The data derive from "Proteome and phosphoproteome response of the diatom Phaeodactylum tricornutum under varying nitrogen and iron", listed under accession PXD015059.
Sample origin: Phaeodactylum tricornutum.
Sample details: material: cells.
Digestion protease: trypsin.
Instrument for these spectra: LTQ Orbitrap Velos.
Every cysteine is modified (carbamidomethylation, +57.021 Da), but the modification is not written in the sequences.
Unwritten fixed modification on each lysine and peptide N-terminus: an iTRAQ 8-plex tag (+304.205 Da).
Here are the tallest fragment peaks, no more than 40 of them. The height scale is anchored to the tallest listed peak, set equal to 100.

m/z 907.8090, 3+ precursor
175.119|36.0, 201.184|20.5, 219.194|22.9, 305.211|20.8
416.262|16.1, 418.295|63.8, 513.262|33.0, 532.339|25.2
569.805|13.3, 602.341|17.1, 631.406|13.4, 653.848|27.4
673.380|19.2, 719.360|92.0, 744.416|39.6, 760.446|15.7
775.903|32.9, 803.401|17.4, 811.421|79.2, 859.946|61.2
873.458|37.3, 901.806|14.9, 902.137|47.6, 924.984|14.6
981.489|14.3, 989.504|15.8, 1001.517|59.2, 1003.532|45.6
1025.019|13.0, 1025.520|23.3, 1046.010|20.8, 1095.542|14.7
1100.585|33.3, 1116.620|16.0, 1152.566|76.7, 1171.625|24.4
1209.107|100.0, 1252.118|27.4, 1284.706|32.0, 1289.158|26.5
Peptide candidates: no confident match